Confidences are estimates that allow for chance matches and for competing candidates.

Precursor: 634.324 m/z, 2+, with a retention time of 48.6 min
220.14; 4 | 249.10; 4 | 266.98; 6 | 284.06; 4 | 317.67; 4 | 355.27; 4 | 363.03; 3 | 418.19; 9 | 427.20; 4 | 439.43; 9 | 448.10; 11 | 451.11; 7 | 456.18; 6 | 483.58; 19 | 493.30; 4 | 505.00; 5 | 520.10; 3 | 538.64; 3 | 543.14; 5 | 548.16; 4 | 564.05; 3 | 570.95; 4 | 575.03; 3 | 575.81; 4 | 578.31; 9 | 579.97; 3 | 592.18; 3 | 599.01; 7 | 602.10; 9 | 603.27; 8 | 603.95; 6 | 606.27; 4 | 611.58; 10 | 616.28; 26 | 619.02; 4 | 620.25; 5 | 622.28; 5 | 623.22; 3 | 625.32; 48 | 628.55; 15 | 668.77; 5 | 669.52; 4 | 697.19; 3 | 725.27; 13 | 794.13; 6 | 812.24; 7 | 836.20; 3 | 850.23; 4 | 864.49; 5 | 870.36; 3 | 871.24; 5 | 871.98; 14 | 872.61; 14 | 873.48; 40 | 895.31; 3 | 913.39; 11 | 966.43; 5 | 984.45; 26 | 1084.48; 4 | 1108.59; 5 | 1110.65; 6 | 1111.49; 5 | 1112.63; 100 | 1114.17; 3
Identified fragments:
284.06  y2 +QH
456.18  y4 +TA
543.14  y5 +S
850.23  y7 +C(cam)F
418.19  b1 +(tmtpro)-L
578.31  b2 +C(cam)
725.27  b3 +F
913.39  b5 +ST
984.45  b6 +A
1112.63  b7 +Q
266.98  y2-NH3
895.31  b5-H2O
966.43  b6-H2O
1084.48  a7
625.32  prec-H2O(2+)
Candidate: (tmtpro)-LC(cam)FSTAQH
How sure: secure
Elemental formula: C49[13C]7H87N13[15N]2O16S | Calculated monoisotopic mass: 1266.6351 Da | Share of listed intensity explained: 43% | Bonds covered: 7 of 7 | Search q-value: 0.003 | Protein match: Heterogeneous nuclear ribonucleoprotein L (HNRNPL, P14866) | Position in protein: 580-587 | Organism: Homo sapiens | Order not shown by the fragments: none

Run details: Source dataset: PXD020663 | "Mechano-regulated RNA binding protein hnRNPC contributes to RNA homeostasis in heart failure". In terms of species, the sample is from Homo sapiens. Enzyme used for proteolysis: trypsin. Fragment spectra were generated by CID and measured on Orbitrap Fusion Lumos. MS2 resolution: low (0.5 m/z tolerance).